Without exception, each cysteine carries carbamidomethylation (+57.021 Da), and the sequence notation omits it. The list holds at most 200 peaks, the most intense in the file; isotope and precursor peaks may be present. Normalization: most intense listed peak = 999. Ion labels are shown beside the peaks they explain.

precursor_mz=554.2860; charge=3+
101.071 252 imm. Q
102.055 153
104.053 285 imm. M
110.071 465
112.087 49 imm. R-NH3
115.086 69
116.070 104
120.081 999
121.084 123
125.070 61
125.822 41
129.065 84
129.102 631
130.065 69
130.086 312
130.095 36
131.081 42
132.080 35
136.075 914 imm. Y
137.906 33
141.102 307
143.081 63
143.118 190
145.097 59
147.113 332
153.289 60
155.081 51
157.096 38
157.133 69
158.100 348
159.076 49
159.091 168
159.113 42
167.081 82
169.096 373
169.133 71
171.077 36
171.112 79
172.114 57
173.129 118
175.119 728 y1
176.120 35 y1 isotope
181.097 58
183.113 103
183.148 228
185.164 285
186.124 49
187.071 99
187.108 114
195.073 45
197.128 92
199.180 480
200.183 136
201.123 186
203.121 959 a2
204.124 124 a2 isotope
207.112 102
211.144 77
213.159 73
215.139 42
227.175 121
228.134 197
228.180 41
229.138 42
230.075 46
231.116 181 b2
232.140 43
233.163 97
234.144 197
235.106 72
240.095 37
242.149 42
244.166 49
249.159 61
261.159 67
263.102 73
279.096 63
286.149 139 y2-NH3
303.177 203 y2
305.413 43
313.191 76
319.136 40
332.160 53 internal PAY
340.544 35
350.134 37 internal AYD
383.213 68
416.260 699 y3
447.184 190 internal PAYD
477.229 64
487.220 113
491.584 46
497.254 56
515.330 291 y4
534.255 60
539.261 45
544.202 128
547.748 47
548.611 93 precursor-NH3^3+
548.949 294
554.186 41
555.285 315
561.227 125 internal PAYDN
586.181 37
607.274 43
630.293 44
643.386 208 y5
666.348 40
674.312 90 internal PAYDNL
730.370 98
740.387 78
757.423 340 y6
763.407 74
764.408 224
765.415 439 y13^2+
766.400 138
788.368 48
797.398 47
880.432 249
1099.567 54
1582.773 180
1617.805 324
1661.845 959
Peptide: MVPAYDNLNQVIQR - 99%
Modified residues: none
Monoisotopic mass: 1659.8403 Da
Backbone bonds with an ion: 8 of 13
Measured neutral mass: 1659.836 Da

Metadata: The sample was digested using trypsin. Measurements were performed with Q Exactive as the instrument. Peaks come from MaxQuant's processed lists, in which most multiply charged fragments are given as 1+.